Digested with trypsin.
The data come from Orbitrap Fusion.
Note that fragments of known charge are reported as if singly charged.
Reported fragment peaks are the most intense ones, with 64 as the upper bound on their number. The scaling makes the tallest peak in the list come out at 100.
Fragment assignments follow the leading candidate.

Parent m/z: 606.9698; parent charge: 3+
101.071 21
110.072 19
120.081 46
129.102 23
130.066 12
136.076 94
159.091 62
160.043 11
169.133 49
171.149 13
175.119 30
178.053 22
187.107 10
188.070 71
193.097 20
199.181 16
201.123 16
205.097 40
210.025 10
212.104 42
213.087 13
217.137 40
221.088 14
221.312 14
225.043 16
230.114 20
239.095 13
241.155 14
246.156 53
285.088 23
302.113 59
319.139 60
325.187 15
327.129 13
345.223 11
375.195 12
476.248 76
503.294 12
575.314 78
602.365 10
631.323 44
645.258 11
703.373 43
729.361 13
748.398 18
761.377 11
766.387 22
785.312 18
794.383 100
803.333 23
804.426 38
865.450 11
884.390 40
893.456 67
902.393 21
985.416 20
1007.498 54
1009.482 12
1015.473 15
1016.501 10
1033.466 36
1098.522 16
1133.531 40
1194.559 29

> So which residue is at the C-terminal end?
Arginine (R).

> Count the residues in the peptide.
Number of residues: 17.

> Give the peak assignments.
{"imm(Q)": 101.07, "imm(H)": 110.07, "imm(Y)": 136.08, "y1": 175.12, "a2": 193.10, "b2": 221.09, "y4-NH3++": 230.11, "y2": 246.16, "y3": 375.20, "y4": 476.25, "y5": 575.31, "b6": 645.26, "y6": 703.37, "b8-H2O": 785.31, "b8": 803.33, "y7": 804.43, "b9-H2O": 884.39, "b9": 902.39, "b10": 1015.47, "b11-H2O": 1098.52}

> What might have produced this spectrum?
GYASHEASVLTQVTEAR, probability 99%

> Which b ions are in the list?
b2, b6, b8, b9 and b10.

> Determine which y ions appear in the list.
y1, y2, y3, y4, y5, y6 and y7.